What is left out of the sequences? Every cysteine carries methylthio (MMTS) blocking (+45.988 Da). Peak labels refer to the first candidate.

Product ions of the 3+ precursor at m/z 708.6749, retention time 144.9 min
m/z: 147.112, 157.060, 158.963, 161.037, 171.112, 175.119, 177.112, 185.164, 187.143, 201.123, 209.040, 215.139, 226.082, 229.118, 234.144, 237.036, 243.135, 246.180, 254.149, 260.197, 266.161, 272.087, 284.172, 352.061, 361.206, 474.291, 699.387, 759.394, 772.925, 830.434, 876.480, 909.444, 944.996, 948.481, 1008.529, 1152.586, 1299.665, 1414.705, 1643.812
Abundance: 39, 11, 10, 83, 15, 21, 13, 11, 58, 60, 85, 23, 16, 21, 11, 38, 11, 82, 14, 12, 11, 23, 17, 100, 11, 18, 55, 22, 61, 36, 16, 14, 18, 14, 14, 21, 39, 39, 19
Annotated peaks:
ion	m/z
b3	352.061
a2	209.040
y2	246.180
y13++	772.925
int. DL-CO	201.123
y12++	699.387
y1	147.112
b2	237.036
y14++	830.434
int. DL	229.118
y4	474.291
y3	361.206
Sequences that fit: {"SCDLDFPLRENTNVLDVK": 0.99}
Chemical formula: C90H146N24O31S2 | Monoisotopic mass: 2123.0027 Da | Mass error: +0.1 ppm | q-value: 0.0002 | Protein: Nucleoporin NUP84 (NUP84, P52891) | Precursor neutral mass: 2123.003 Da | Residues the ladder does not order: S1-C2, P7-V14

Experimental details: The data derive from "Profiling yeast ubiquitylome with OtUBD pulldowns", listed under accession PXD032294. The sample was obtained from Saccharomyces cerevisiae. Conditions of this sample: material: whole cell lysate, affinity pulldown eluate; medium: YPD; time: mid-exponential phase. The protein sample was treated with trypsin for digestion. Instrument | Q Exactive.